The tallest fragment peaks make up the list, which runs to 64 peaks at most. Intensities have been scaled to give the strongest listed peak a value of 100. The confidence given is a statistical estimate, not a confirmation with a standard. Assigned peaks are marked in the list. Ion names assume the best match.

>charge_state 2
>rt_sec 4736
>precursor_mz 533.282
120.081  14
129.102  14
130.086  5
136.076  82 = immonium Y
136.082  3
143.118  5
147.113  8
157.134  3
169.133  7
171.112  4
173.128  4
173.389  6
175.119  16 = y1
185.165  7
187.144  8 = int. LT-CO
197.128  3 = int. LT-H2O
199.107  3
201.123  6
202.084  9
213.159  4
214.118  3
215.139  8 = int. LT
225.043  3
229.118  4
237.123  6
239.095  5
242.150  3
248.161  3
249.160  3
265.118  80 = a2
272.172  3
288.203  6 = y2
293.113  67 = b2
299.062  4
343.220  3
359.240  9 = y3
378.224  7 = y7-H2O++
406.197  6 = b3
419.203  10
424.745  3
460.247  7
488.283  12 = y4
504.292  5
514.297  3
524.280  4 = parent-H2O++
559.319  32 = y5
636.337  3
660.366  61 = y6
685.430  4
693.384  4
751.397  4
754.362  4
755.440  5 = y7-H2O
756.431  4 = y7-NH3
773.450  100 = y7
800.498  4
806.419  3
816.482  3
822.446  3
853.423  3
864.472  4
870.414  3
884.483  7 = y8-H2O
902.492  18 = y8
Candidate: YELTAEALR [very strong]
Mods: none
Share of listed intensity explained: 72%
Cleavages seen: 8 of 8
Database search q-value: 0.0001
Order not fixed by the main ion series: none

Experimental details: Fecal microbes isolated by differential centrifugation; triflic acid protein extraction, reduction, alkylation, trypsin digestion (or FP-probe streptavidin enrichment); C18 desalting; 4 h nano C18 gradient; Orbitrap Fusion DDA, MS1 120K, MS2 30K. The sample: organism: human gut microbiota; material: fecal microbes (stool). The protease used was trypsin. Precursors were fragmented using HCD; instrument: Orbitrap Fusion.